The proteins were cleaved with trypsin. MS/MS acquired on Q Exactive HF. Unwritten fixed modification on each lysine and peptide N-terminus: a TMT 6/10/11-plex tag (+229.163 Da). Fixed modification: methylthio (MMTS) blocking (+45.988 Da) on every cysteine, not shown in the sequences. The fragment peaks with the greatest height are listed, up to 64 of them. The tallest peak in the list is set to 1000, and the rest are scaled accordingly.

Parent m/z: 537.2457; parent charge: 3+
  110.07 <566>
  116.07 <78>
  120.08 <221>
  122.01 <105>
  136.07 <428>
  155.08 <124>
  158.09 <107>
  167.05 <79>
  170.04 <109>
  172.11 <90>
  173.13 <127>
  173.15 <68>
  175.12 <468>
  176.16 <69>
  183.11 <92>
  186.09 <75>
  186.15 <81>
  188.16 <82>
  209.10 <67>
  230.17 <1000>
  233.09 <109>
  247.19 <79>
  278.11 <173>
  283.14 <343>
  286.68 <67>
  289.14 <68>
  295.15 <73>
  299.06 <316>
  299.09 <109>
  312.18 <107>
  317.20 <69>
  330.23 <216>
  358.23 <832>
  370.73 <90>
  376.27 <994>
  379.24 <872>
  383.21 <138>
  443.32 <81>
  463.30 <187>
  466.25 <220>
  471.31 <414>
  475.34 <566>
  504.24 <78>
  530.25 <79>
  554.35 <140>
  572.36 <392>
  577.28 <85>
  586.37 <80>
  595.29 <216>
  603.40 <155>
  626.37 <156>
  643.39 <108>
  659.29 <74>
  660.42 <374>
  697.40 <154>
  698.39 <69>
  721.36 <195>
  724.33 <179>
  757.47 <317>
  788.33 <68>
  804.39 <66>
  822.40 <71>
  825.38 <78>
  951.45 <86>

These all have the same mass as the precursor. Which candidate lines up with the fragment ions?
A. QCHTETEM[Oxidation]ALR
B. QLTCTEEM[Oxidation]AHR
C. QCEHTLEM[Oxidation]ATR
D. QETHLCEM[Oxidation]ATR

It's B: QLTCTEEM[Oxidation]AHR. A count of matched b and y ions gives 2 for A, 12 for B, 2 for C and 2 for D.

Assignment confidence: 99%
Fragment ions:
mz,ion
230.17,intact tag
358.23,b(1)
110.07,imm. H
175.12,y(1)
471.31,b(2)
572.36,b(3)
466.25,y(4)-CH4SO
330.23,a(1)
595.29,y(5)-CH4SO
721.36,b(4)
724.33,y(6)-CH4SO
554.35,b(3)-H2O
383.21,y(3)
158.09,y(1)-NH3
312.18,y(2)
951.45,b(6)
443.32,a(2)
530.25,y(4)
825.38,y(7)-CH4SO
659.29,y(5)
295.15,y(2)-NH3
822.40,b(5)
788.33,y(6)
804.39,b(5)-H2O